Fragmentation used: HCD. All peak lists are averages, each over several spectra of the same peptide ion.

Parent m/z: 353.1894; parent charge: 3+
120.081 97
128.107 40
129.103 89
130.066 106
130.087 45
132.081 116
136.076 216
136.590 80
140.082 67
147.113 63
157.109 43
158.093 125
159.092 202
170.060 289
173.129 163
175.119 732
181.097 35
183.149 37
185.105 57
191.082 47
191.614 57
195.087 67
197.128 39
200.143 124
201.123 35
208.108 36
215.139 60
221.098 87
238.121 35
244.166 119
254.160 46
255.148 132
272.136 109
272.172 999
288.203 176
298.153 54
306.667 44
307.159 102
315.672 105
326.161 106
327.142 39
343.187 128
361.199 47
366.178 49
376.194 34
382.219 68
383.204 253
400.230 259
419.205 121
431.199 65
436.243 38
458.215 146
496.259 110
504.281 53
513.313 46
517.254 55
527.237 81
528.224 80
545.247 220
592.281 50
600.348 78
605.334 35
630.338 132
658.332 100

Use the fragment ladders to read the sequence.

A precursor at m/z 353.1894 with charge 3+ means a neutral mass of 1056.546 Da.

With water plus a proton (19.018) as the starting point, the y ladder from the C-terminus reads:
y1 175.119: +156.101 = R
y2 272.172: +97.053 = P
y3 400.230: +128.058 = Q
y4 513.313: +113.083 = L/I
y5 600.348: +87.035 = S
Remainder from the last y ion to MH+: 457.21 = residues left unassigned

b ions, from the N-terminus, starting at a proton (1.007):
b2 343.187: +342.180 = a gap that fits R + W (order open)
b3 458.215: +115.028 = tentatively D
b4 545.247: +87.032 = S
b5 658.332: +113.085 = L/I
MH+ minus water minus the last b ion: 381.21 = residues left unassigned

Reading, N- to C-terminus: [gap 342.180][gap 115.028]SLQPR (unresolved stretches are given as masses). Leu and Ile weigh the same, so both are written L.

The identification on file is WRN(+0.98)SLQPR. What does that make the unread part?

342.180 = WR (calculated 342.180)
115.028 = N(+0.98) (calculated 115.027)
Calculated mass 1056.546 Da; observed 1056.546 Da.

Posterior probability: 99%
Fragment matches: 136.590 is y2^2; 157.109 is y1-H2O; 158.093 is y1-NH3; 159.092 is Imm-W; 173.129 is int SL-CO; 175.119 is y1; 201.123 is int SL; 221.098 is b3-NH3^2; 254.160 is y2-H2O; 255.148 is y2-NH3; 272.136 is int RN(+0.98); 272.172 is y2; 326.161 is b2-NH3; 343.187 is b2; 382.219 is y3-H2O; 383.204 is y3-NH3; 400.230 is y3; 436.243 is y7^2; 458.215 is b3; 513.313 is y4; 517.254 is a4; 527.237 is b4-H2O; 528.224 is b4-NH3; 545.247 is b4; 600.348 is y5; 630.338 is a5; 658.332 is b5